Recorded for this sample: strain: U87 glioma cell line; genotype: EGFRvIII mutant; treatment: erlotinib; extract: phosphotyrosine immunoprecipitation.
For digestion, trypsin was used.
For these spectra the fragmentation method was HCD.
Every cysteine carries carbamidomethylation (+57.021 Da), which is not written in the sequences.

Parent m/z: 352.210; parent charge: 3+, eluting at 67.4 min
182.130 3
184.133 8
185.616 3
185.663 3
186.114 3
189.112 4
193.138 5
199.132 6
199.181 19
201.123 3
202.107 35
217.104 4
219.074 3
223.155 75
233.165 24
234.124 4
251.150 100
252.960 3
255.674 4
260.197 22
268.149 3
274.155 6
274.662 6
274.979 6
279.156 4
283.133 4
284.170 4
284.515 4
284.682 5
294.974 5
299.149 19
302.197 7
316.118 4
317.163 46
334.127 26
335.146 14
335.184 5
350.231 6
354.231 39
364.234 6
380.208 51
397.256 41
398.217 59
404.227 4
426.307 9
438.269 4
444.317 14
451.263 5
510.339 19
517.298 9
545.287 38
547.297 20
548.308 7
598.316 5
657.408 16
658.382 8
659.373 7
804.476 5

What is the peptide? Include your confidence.
HIFFLHIK
Est. probability: 90%

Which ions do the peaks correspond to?
mz,ion
260.197,y2 +IK
397.256,y3 +H
199.132,y3++
510.339,y4 +L
255.674,y4++
657.408,y5 +F
804.476,y6 +F
251.150,b2 +HI
398.217,b3 +F
545.287,b4 +F
380.208,b3-H2O
223.155,a2
364.234,int LHI

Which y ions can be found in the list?
y2, y3, y4, y5 and y6.